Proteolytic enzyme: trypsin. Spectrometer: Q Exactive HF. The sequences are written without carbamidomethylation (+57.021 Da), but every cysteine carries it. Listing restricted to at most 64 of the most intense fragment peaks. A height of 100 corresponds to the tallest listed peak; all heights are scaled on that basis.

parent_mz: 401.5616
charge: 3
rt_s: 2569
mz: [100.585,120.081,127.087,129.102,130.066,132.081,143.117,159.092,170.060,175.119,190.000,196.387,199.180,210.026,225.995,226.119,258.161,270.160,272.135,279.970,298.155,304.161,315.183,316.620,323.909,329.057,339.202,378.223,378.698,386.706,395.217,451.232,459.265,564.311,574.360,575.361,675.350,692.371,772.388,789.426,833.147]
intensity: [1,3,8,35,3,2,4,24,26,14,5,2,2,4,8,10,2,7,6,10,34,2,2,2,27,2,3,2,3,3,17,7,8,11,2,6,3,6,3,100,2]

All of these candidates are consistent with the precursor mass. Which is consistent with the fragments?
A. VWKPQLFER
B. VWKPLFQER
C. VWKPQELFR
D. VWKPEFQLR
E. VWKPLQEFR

Option: A; peptide: VWKPQLFER.

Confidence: very high, 99%
Peak annotations: 789.426 is y(6), 159.092 is imm(W), 395.217 is y(6)++, 175.119 is y(1), 564.311 is y(4), 226.119 is y(3)++, 459.265 is y(7)++, 451.232 is y(3), 692.371 is y(5), 675.350 is y(5)-NH3, 339.202 is int(PQL), 120.081 is imm(F), 386.706 is y(6)-NH3++, 315.183 is int(WK), 304.161 is y(2), 258.161 is a(2)